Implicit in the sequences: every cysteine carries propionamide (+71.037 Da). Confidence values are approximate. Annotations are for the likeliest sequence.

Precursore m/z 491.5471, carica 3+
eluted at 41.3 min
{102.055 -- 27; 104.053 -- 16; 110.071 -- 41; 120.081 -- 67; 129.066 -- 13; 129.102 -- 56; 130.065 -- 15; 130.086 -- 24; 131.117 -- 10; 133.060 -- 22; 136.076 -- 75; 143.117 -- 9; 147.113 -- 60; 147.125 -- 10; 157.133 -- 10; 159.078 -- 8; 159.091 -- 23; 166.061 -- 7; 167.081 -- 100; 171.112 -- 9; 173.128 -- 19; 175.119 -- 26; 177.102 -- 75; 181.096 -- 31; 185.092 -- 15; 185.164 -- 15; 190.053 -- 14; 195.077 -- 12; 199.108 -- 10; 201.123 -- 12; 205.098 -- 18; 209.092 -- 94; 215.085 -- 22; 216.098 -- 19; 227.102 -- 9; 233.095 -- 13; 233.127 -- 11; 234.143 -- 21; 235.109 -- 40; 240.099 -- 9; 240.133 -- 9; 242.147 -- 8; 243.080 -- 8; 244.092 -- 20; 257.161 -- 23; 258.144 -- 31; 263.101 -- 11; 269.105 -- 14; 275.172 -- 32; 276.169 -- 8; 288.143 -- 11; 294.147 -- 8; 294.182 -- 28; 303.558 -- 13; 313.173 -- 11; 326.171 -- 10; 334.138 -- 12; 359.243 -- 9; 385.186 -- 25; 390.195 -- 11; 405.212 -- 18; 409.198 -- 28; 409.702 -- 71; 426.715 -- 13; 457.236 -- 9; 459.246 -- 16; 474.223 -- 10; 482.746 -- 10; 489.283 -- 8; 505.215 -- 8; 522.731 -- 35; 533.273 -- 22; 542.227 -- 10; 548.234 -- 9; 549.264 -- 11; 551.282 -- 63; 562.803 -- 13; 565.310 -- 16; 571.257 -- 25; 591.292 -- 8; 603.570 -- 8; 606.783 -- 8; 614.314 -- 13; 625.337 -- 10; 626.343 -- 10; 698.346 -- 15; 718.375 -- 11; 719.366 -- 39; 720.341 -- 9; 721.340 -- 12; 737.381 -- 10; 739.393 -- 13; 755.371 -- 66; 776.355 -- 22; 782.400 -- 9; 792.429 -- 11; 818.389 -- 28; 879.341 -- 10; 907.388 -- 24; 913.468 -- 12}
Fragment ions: 147.11 -> y1 +K, 275.17 -> y2 +Q, 390.20 -> y3 +D, 776.36 -> y6 +AEW, 907.39 -> y7 +M, 522.73 -> y8 2+ +H, 571.26 -> y9 2+ +P, 606.78 -> y10 2+ +A, 542.23 -> b9 2+, 129.10 -> y1-H2O, 130.09 -> y1-NH3, 257.16 -> y2-H2O, 258.14 -> y2-NH3, 243.08 -> b2-H2O, 548.23 -> b5-H2O, 879.34 -> b8-H2O, 102.06 -> a1, 233.10 -> a2, 104.05 -> immonium M, 110.07 -> immonium H, 159.09 -> immonium W
Rank 1: EMAPHMAEWDQK
P(correct): 0.99
Modifications: none
Formula: C63H93N17O20S2
Protein match: Isobutyryl-CoA dehydrogenase, mitochondrial (ACAD8, Q0NXR6)
Precursor neutral mass: 1471.619 Da

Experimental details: Sample from Bos taurus. Digest: trypsin. Acquisition was done on Q Exactive HF.